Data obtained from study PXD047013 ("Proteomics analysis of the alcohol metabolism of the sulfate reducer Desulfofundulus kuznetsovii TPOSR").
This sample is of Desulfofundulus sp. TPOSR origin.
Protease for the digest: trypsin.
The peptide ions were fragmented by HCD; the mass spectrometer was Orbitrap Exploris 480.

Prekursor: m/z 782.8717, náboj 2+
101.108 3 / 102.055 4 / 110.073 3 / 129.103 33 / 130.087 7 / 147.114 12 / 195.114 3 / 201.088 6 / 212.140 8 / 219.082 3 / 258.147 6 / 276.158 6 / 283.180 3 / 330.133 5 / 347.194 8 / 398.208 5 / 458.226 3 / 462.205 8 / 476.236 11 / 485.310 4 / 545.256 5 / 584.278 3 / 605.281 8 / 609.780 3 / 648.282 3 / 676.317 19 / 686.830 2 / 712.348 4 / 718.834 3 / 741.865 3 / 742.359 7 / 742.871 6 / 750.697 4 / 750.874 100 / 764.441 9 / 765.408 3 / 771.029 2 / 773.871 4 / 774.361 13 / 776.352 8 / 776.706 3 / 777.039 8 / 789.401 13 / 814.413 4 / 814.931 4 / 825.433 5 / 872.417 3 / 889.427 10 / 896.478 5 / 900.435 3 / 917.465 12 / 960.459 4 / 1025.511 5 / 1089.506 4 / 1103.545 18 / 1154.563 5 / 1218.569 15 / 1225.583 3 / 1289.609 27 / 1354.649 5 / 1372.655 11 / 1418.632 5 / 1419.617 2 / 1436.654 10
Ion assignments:
147.114,y1
276.158,y2
347.194,y3
476.236,y4
605.281,y5
676.317,y6
789.401,y7
917.465,y8
1103.545,y9
1436.654,y12
718.834,y12^2
462.205,b4
648.282,b5
776.352,b6
889.427,b7
960.459,b8
1089.506,b9
545.256,b9^2
1218.569,b10
609.780,b10^2
1289.609,b11
1418.632,b12
129.103,y1-H2O
130.087,y1-NH3
258.147,y2-H2O
458.226,y4-H2O
900.435,y8-NH3
1419.617,y12-NH3
686.830,y12-CH4SO^2
212.140,b2-CH4SO
283.180,b3-CH4SO
398.208,b4-CH4SO
712.348,b6-CH4SO
825.433,b7-CH4SO
872.417,b7-NH3
1025.511,b9-CH4SO
101.108,a1
750.874,prec-CH4SO^2
773.871,prec-H2O^2
774.361,prec-NH3^2
201.088,internal AE
219.082,internal M[+15.9949]A
330.133,internal AEE
102.055,E immonium
ID: KM[+15.9949]ADWQIAEEAEK (secure)
Elemental formula: C67H105N17O24S
Calculated mass: 1563.7239 Da
Precursor error: +3.2 ppm
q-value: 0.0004
From protein: Formate--tetrahydrofolate ligase (fhs, A0A1M6DXT7)
Residues: 7-19
Neutral mass: 1563.729 Da
Peptide ends: one end was not made by the enzyme